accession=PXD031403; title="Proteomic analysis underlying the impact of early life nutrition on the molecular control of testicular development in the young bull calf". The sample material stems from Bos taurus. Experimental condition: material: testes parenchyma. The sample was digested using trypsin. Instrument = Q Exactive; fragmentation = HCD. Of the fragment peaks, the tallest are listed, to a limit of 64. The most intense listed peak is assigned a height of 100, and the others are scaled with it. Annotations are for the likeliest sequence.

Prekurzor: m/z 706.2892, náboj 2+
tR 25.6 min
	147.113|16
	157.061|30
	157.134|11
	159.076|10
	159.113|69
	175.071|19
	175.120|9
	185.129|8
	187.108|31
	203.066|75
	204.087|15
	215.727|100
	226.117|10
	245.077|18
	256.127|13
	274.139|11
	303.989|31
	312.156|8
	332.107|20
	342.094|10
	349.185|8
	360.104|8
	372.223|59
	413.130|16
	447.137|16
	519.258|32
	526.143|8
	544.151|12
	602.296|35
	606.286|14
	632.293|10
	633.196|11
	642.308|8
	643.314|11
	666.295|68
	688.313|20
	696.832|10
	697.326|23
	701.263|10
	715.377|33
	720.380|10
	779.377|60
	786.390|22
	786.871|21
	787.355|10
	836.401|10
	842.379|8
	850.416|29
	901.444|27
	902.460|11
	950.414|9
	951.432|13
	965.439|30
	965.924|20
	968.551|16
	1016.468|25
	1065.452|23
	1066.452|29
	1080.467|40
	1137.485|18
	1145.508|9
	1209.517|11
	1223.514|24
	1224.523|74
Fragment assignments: 147.113 (y1) | 175.071 (a2) | 203.066 (b2) | 332.107 (b3) | 342.094 (int. DED-H2O) | 360.104 (int. DED) | 372.223 (y3) | 447.137 (b4) | 519.258 (y4) | 544.151 (b5-H2O) | 602.296 (y5-CH4SO) | 633.196 (b6) | 666.295 (y5) | 715.377 (y6-CH4SO) | 779.377 (y6) | 850.416 (y7) | 901.444 (y8-CH4SO) | 965.439 (y8) | 1016.468 (y9-CH4SO) | 1080.467 (y9) | 1145.508 (y10-CH4SO) | 1209.517 (y10)
Potential peptides:
#1 SDEDDALM[Oxidation]M[Oxidation]PQK, confident, 99%
Precursor mass error: -0.3 ppm; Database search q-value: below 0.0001; Protein: CD82 antigen (CD82, A0AAA9RU66); Taxon: Bos taurus; Residues the ladder does not order: S1-D2, P10-Q11